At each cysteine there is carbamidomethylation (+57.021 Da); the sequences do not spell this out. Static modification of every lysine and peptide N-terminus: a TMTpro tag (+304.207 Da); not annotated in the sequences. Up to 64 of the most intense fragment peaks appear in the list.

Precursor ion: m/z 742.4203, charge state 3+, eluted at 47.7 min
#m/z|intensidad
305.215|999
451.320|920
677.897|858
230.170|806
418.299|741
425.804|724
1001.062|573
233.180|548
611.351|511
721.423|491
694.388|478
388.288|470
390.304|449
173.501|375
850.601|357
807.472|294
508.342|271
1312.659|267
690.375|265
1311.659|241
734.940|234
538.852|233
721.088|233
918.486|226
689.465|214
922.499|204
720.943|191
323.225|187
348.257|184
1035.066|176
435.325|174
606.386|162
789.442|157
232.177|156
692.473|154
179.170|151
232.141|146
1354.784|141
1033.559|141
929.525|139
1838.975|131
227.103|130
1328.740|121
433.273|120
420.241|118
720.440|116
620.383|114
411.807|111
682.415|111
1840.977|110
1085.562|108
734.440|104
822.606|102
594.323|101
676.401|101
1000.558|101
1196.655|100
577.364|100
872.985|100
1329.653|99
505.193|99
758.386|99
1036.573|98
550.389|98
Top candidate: LKPEYDIM(ox)CK (confidence 99%)
PTMs: oxidation on M8
Molecular formula: C81[13C]21H168N16[15N]6O27S2
Theoretical neutral mass: 2224.2417 Da
Share of listed intensity explained: 53%
Bonds covered: 8 of 9
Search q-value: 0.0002
Neutral mass: 2224.239 Da
Stretches of unproven order: P3-E4
Identified fragments: 451.320 -> y_1; 611.351 -> y_2; 758.386 -> y_3; 418.299 -> b_1; 850.601 -> b_2; 425.804 -> b_2++; 538.852 -> b_4++; 620.383 -> b_5++; 1354.784 -> b_6; 677.897 -> b_6++; 734.440 -> b_7++; 594.323 -> y_2-NH3; 694.388 -> y_3-CH4SO; 807.472 -> y_4-CH4SO; 922.499 -> y_5-CH4SO; 1085.562 -> y_6-CH4SO; 1311.659 -> y_8-CH4SO; 390.304 -> a_1; 822.606 -> a_2; 721.088 -> parent-CH4SO+++; 505.193 -> PEYD internal; 305.215 -> whole tag; 721.423 -> parent-CH4SO+++ M+1; 1312.659 -> y_8-CH4SO M+1

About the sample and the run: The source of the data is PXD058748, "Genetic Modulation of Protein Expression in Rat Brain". Source organism: Rattus norvegicus. Experimental condition: material: whole brain. The proteins were cleaved with trypsin. Fragmentation was carried out by HCD, with Orbitrap Fusion as the instrument.